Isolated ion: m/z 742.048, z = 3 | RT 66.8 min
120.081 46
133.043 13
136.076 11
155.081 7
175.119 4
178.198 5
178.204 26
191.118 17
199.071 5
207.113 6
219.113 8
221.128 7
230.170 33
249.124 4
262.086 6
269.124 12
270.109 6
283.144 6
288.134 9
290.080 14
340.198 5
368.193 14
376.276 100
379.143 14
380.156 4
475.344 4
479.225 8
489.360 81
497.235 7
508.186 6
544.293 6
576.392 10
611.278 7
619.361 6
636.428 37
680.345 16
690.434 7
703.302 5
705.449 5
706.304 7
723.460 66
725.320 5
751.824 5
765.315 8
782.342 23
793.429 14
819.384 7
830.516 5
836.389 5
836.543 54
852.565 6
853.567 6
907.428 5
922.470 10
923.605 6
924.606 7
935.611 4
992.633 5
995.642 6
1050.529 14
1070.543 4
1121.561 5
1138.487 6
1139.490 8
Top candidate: AFC[+57.0215]EPGNVENNGVLSFIK[+229.1629]
Confidence: very high, 99%
PTMs: carbamidomethylation on C3 and a TMT 6/10/11-plex tag on K18; Bonds covered: 10 of 17; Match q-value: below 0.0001; Organism: Mus musculus
Labelled peaks: y1 (376.276), y2 (489.360), y4 (723.460), y5 (836.543), immonium F (120.081), y3 (636.428), cleaved tag (230.170), a2 (191.118), int(C[+57.0215]E) (290.080), int(PGNV) (368.193), b3 (379.143), immonium C(cam) (133.043), int(PGN) (269.124), b2 (219.113), int(PGNVE) (497.235), int(PG) (155.081), int(PGNVEN) (611.278), b4 (508.186), int(C[+57.0215]E-CO) (262.086), y7 (992.633), y4-H2O (705.449), y6 (935.611)

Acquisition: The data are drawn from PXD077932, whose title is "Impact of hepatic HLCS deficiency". Species: Mus musculus. Sample conditions: run type: fraction series; material: liver; genotype: Hlcs floxed; time: 24 h fasted; tmt mix: eGFP-injected control and iCre-injected Hlcs liver knockout; fraction: 3. Proteins were subjected to digestion with trypsin. These are HCD spectra acquired on Orbitrap Fusion Lumos.